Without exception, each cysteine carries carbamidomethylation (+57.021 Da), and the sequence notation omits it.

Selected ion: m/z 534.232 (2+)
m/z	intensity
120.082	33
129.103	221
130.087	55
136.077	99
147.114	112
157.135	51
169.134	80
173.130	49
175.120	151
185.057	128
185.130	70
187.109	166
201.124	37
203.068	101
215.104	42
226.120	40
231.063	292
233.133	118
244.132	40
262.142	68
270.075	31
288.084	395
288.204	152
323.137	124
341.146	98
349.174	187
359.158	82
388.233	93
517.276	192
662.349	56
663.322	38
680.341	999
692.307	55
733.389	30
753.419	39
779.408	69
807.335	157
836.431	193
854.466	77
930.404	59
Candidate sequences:
1. M[Oxidation]IDECDLR: 0.90
Modified residues: oxidation on M1
Matched intensity: 12%
Bond coverage: 4 of 7
Precursor neutral mass: 1066.449 Da
Order not shown by the fragments: M1-I2, E4-D6
Peak assignments: 175.120 = y1 | 233.133 = a2 | 288.204 = y2 | 692.307 = y5 | 807.335 = y6

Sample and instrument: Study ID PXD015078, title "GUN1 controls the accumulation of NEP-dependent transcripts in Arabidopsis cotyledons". The sample material stems from Arabidopsis thaliana. Sample details: strain: Col-0; genotype: wild type; material: seedlings (cotyledons); treatment: lincomycin; time: 6 days after sowing; extract: soluble protein fraction. Digestion: trypsin. Measured on Q Exactive.